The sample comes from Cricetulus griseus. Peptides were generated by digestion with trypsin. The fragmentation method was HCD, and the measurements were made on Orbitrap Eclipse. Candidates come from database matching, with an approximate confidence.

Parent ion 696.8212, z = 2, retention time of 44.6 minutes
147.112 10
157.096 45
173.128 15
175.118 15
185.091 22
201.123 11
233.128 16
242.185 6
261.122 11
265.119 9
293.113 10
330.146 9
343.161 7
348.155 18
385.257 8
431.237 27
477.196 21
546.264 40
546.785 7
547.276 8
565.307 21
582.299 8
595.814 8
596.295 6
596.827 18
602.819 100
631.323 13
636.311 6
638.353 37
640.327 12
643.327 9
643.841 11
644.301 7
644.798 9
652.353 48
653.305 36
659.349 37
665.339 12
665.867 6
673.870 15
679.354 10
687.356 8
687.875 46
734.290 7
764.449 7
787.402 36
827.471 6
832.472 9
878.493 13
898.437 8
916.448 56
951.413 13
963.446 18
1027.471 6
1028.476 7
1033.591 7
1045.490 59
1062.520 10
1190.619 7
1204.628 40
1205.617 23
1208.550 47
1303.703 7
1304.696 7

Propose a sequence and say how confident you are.
#1 SPYEEQLDQQR 99%

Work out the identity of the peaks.
y8+ 1045.490, y7+ 916.448, y9+ 1208.550, a2+ 157.096, y4+ 546.264, y5+ 659.349, y6+ 787.402, y10++ 653.305, y3+ 431.237, b2+ 185.091, b4+ 477.196, b3+ 348.155, int(PY-CO) 233.128, y1+ 175.118, int(PY) 261.122, int(YE) 293.113, b3-H2O+ 330.146, y10-NH3++ 644.798, int(YE-CO) 265.119, y7-H2O+ 898.437, y8-H2O+ isotope 1028.476, y10-H2O++ 644.301, b6+ 734.290, y8-H2O+ 1027.471